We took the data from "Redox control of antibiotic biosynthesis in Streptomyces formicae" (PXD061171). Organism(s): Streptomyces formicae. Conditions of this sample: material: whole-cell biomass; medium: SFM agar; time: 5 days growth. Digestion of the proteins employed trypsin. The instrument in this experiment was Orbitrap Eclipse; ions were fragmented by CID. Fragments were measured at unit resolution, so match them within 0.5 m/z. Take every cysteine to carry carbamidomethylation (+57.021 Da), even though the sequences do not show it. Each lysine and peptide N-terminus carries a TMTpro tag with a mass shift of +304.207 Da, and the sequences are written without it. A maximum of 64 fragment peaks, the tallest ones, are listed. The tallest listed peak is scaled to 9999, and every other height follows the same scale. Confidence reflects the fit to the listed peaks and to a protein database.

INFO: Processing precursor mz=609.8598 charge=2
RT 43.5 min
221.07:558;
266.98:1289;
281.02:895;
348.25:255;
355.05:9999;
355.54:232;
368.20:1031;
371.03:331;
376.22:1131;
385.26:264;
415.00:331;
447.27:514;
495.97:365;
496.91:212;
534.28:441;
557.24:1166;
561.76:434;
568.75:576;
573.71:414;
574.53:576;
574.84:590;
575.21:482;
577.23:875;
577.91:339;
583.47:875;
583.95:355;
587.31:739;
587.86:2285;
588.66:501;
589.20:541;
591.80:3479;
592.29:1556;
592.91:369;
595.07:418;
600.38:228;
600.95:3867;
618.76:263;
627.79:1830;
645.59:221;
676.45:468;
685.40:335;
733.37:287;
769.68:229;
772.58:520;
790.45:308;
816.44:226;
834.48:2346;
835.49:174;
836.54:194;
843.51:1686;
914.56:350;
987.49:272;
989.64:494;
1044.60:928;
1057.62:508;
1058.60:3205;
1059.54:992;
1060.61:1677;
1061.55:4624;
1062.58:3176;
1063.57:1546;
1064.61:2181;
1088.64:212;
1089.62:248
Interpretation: AASAAGTPIR (prob. 0.99)
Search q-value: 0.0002
Protein match: 4-hydroxy-3-methylbut-2-en-1-yl diphosphate synthase (flavodoxin) (ispG, A0A291QKR2)
Organism: Streptomyces formicae
Stretches of unproven order: P8-I9
Explained peaks:
mz,ion
348.25,a1
368.20,y3-NH3
376.22,b1
385.26,y3
447.27,b2
534.28,b3
577.23,a4
587.31,b4-H2O
600.95,prec-H2O++
676.45,b5
685.40,y7
733.37,b6
772.58,y8
816.44,b7-H2O
834.48,b7
835.49,b7 isotope
843.51,y9
1044.60,b9